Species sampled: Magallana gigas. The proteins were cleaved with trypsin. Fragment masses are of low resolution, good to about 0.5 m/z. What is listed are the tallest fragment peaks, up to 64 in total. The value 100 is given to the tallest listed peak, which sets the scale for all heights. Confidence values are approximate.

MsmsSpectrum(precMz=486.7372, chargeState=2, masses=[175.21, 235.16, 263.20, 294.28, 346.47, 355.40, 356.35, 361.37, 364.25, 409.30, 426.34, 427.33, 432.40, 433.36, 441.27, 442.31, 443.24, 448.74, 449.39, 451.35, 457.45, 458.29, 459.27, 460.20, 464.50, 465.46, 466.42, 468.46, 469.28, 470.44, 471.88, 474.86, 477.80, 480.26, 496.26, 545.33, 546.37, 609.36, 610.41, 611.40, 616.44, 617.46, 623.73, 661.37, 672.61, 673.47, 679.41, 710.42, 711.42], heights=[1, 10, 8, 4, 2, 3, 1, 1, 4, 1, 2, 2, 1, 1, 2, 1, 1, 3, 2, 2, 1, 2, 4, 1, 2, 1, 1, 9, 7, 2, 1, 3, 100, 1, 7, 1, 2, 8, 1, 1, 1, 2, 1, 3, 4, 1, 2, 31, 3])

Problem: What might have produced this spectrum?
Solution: DFTLSDFK
Confidence in the match: 98%

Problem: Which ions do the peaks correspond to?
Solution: 235.16 -> a2; 263.20 -> b2; 294.28 -> y2; 364.25 -> b3; 459.27 -> b4-H2O; 460.20 -> b4-H2O M+1; 477.80 -> prec-H2O++; 496.26 -> y4; 546.37 -> b5-H2O; 609.36 -> y5; 610.41 -> y5 M+1; 661.37 -> b6-H2O; 710.42 -> y6; 711.42 -> y6 M+1